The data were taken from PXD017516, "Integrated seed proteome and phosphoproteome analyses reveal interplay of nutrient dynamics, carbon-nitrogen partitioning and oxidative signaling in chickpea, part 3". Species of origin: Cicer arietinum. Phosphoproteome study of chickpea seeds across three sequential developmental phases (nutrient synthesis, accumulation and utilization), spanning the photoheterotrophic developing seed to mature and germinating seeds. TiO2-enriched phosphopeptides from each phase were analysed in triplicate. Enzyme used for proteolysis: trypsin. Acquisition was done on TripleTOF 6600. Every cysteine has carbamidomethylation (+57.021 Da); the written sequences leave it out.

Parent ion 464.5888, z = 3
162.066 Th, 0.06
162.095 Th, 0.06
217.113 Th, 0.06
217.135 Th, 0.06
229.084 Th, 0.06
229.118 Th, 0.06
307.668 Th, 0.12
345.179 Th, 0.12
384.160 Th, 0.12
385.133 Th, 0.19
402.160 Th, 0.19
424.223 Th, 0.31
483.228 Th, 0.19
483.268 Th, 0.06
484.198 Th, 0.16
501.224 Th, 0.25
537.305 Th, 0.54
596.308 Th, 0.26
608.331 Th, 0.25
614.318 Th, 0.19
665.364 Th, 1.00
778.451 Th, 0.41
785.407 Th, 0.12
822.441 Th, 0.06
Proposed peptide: QSDAVLLGAIGGYK
Confidence: 99%
Mods: none
Elemental formula: C62H102N16O20
Theoretical neutral mass: 1390.7456 Da
Share of listed intensity explained: 80%
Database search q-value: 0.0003
From protein: 3-isopropylmalate dehydrogenase (LOC101502483, A0A1S2XB48)
Position in protein: 105-118
Organism: Cicer arietinum
Observed mass: 1390.745 Da
Explained peaks: 385.133: b4-NH3, 402.160: b4, 424.223: y4, 483.228: b5-H2O, 484.198: b5-NH3, 501.224: b5, 537.305: y5, 596.308: b6-H2O, 608.331: y6, 614.318: b6, 665.364: y7, 778.451: y8